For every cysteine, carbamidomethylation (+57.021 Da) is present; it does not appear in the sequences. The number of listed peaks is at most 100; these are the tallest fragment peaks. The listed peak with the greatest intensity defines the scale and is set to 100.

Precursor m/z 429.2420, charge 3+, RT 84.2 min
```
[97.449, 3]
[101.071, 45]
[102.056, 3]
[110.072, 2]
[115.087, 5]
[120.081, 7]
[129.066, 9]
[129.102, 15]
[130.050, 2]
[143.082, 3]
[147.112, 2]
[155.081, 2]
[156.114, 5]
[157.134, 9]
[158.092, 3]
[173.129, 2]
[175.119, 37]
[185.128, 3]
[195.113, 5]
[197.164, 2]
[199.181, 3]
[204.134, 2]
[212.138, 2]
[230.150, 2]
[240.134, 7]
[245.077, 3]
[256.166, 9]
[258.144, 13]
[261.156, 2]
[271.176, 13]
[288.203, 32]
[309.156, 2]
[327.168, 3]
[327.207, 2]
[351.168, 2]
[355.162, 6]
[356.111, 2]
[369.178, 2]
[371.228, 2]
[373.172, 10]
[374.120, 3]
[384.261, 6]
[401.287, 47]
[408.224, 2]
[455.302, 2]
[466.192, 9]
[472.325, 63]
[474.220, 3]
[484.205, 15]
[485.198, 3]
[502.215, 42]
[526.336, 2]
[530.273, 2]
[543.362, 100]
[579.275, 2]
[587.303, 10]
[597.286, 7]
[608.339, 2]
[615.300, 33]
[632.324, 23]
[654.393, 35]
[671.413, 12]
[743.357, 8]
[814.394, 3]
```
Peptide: KEDELQAALLR
Conf.: secure, 99%
Mods: none
Intensity explained: 82%
Cleavages seen: 9 of 10
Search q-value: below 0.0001
Source protein: Myosin-14 (Myh14, Q6URW6)
Position in protein: 1109-1119
Organism: Mus musculus
Measured neutral mass: 1284.704 Da
Residues the ladder does not order: K1-E2
Fragment matches: 175.119 y1 | 288.203 y2 | 401.287 y3 | 472.325 y4 | 543.362 y5 | 258.144 b2 | 373.172 b3 | 502.215 b4 | 615.300 b5 | 743.357 b6 | 814.394 b7 | 158.092 y1-NH3 | 271.176 y2-NH3 | 384.261 y3-NH3 | 455.302 y4-NH3 | 526.336 y5-NH3 | 654.393 y6-NH3 | 240.134 b2-H2O | 355.162 b3-H2O | 484.205 b4-H2O | 597.286 b5-H2O | 230.150 a2 | 474.220 a4 | 587.303 a5 | 115.087 internal AA-CO | 143.082 internal AA | 157.134 internal AL-CO | 185.128 internal AL | 245.077 internal ED | 256.166 internal AAL | 356.111 internal EDE-H2O | 374.120 internal EDE | 101.071 imm Q | 102.056 imm E

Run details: The specimen is from Mus musculus. Experimental condition: material: whole brain lysate immunoprecipitate; treatment: anti-Gαo IP, GDP; dose: 100 µM nucleotide; extract: gel plug in-gel tryptic digest. The digesting enzyme was trypsin. Spectra from Q Exactive Plus.